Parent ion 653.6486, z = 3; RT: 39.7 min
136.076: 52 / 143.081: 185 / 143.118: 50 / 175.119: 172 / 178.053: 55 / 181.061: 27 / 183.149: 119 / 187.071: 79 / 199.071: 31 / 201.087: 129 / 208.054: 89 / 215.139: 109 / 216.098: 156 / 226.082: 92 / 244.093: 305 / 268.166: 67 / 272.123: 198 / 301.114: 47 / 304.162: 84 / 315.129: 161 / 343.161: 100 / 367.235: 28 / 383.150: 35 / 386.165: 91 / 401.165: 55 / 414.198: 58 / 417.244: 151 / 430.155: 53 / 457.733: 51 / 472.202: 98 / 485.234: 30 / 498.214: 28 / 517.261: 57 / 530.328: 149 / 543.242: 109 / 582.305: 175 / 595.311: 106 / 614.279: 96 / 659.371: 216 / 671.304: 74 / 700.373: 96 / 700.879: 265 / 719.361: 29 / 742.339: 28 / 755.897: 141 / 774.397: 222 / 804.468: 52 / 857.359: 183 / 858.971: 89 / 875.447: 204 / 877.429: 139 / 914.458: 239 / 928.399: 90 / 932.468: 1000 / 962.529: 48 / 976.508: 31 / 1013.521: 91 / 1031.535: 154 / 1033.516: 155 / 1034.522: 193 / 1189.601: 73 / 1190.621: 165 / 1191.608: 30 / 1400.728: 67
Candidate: AAEAEAAGADAVGTDELIER
Confidence: 0.99
Calculated monoisotopic mass: 1957.9229 Da; Error: +0.6 ppm; Cleavages seen: 18 of 19; Organism: Amycolatopsis mediterranei; Precursor neutral mass: 1957.924 Da; Order taken from the database: none
Labelled peaks:
mz,ion
932.468,y(8)
914.458,y(8)-H2O
774.397,y(6)
659.371,y(5)
875.447,y(7)
272.123,b(3)
143.081,b(2)
857.359,b(10)
175.119,y(1)
315.129,int AGAD
1031.535,y(9)
417.244,y(3)
530.328,y(4)
201.087,int AE
543.242,b(6)
343.161,b(4)
472.202,b(5)
614.279,b(7)
1013.521,y(9)-H2O
928.399,b(11)
304.162,y(2)
187.071,int AD
671.304,b(8)
401.165,int AEAE
457.733,y(8)-H2O(2+)
742.339,b(9)
Apparently also in the isolation window: NEGEQPIGVGVGTHPYFR, 3+, precursor 652.99. Ions: b(2) 244.093, b(3) 301.114, b(4) 430.155, y(4) 582.305, y(5) 719.361, y(7) 877.429, y(9) 1033.516

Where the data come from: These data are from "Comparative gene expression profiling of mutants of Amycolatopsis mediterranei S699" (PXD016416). Organism: Amycolatopsis mediterranei S699. Experimental condition: material: cells. The digestion used trypsin. Instrument = Q Exactive.